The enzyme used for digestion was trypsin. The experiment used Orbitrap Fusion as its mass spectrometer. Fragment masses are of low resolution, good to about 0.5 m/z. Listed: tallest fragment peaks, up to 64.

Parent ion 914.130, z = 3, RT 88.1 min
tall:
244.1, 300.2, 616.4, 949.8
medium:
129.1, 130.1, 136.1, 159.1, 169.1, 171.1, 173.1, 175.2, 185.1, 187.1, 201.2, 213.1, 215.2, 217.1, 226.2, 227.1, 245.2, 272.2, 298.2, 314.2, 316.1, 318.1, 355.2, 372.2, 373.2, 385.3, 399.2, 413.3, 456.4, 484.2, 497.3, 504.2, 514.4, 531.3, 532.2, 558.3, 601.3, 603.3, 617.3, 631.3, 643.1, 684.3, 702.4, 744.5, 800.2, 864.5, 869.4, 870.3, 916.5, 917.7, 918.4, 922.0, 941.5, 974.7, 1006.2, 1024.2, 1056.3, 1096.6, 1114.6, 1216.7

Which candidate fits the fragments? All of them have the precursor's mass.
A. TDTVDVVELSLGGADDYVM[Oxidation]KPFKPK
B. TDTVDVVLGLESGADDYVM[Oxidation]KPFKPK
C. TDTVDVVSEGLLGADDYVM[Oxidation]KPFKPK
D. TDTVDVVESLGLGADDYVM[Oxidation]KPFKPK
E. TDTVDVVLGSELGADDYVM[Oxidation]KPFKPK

Choice B, TDTVDVVLGLESGADDYVM[Oxidation]KPFKPK. Per candidate, the matched b and y ions number 12 for A, 14 for B, 12 for C, 12 for D and 12 for E.

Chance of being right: 99%
Assignments:
y1-H2O+	129.1
imm. Y	136.1
b2+	217.1
y2-H2O+	226.2
y2-NH3+	227.1
y2+	244.1
b3-H2O+	300.2
b3+	318.1
y3-NH3+	355.2
y3+	372.2
b4-H2O+	399.2
b5+	532.2
y5+	616.4
y5+ isotope	617.3
b6+	631.3
y6+	744.5
y14++	800.2
y15++	864.5
b18-H2O++	916.5
y17++	949.8
y18++	1006.2